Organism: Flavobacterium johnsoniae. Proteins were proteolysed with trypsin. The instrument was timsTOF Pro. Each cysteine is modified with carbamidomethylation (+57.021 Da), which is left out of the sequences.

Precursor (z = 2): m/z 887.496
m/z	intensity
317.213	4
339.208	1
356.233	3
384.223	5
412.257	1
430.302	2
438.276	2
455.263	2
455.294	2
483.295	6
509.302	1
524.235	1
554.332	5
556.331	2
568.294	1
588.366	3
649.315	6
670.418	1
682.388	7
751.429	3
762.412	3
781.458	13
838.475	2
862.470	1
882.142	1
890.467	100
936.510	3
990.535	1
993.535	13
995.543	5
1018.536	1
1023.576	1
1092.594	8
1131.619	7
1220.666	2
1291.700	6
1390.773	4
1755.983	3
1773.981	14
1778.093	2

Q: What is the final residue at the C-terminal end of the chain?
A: K, that is, lysine.

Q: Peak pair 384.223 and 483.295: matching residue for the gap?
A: A difference of 99.072 is observed; it matches valine (V), residue mass 99.068.

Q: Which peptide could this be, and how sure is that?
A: AGAAIVAQVGGQYGTIIGK (confidence 99%)

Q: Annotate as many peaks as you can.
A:
317.213,y3
430.302,y4
588.366,y6
751.429,y7
936.510,y9
993.535,y10
1092.594,y11
1220.666,y12
1291.700,y13
1390.773,y14
384.223,b5
483.295,b6
554.332,b7
682.388,b8
781.458,b9
838.475,b10
1023.576,b12
862.470,y8-17
455.294,a6
1773.981,parent
412.257,internal IVAQ

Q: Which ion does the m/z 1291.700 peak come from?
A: The ion y13 gives the peak at m/z 1291.700; it corresponds to the last 13 residues (AQVGGQYGTIIGK), charge 1+.

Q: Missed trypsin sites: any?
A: No site was missed.

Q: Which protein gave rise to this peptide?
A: TonB-linked outer membrane protein, SusC/RagA family (SAMN05444388_10231, A0A1M5IDF3), residues 807 to 825.

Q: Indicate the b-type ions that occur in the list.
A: b5, b6, b7, b8, b9, b10 and b12.